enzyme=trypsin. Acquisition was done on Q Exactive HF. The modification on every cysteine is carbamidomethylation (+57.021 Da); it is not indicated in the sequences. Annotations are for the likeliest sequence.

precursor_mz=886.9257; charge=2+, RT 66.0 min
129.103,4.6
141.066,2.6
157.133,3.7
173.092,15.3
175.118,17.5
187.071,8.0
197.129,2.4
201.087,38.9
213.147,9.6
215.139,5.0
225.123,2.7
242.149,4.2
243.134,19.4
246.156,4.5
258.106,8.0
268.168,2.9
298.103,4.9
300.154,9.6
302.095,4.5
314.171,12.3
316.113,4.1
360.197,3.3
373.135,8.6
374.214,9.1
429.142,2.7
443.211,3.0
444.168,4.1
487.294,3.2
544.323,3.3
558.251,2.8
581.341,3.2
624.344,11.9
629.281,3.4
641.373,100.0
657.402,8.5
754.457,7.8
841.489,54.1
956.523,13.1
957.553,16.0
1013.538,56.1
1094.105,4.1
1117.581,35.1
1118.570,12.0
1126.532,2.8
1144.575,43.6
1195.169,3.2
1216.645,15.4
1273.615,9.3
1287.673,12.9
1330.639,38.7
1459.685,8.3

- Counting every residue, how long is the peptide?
  17 residues in total.

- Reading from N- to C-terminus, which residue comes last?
  Arginine [R].

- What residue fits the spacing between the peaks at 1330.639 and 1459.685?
  The residue mass of glutamate (E) is 129.043, which matches the gap of 129.046.

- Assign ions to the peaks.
  175.118 y1
246.156 y2
374.214 y3
487.294 y4
544.323 y5
641.373 y6
754.457 y7
841.489 y8
956.523 y9
1013.538 y10
1144.575 y11
1273.615 y12
1330.639 y13
1459.685 y14
201.087 b2
314.171 b3
443.211 b4
629.281 b6
624.344 y6-NH3
173.092 a2
187.071 int. EG
215.139 int. EL-CO
225.123 int. EL-H2O
242.149 int. LQ
243.134 int. EL
268.168 int. LPG
298.103 int. EGE-H2O
300.154 int. LEG
316.113 int. EGE

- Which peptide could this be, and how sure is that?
    AELEGEMGDSLPGLQAR (prob. 0.99)

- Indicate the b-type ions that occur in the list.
  b2, b3, b4 and b6.

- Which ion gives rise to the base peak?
  The ion at m/z 641.373 is y6, corresponding to the last 6 residues (PGLQAR), charge 1+.

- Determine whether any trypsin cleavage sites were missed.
  Zero.